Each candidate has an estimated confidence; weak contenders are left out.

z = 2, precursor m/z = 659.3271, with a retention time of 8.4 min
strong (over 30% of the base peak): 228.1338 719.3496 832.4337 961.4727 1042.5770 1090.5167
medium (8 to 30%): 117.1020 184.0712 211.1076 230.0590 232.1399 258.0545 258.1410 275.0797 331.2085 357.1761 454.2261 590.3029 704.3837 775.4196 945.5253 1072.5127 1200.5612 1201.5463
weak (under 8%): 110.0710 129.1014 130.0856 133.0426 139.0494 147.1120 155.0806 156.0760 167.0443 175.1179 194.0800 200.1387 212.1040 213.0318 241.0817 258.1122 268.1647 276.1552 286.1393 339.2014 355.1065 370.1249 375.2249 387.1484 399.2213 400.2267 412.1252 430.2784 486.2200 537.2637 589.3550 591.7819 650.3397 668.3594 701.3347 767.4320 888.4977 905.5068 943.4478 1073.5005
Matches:
1. VQEEIEC[Carbamidomethyl]VVGR (very strong)
Modified residues: carbamidomethylation on C7
Precursor mass error: +0.1 ppm
Explained intensity: 53%
Bond coverage: 9 of 10
Measured neutral mass: 1316.640 Da
Order taken from the database: V1-Q2
Peak labels: y1 = 175.1179; y2 = 232.1399; y3 = 331.2085; y4 = 430.2784; y5 = 590.3029; y6 = 719.3496; y7 = 832.4337; y8 = 961.4727; y9 = 1090.5167; b2 = 228.1338; b3 = 357.1761; b4 = 486.2200; y6-H2O = 701.3347; y9-H2O = 1072.5127; y9-NH3 = 1073.5005; y10-H2O = 1200.5612; y10-NH3 = 1201.5463; b2-NH3 = 211.1076; a2 = 200.1387; internal-QEE = 387.1484; imm C(cam) = 133.0426

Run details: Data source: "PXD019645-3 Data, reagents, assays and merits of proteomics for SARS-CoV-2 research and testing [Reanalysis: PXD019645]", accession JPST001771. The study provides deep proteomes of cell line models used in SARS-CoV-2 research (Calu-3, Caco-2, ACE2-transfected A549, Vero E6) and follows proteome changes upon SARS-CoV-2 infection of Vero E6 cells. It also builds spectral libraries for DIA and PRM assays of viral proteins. The enzyme used for digestion was trypsin. Acquisition instrument: Orbitrap Fusion Lumos.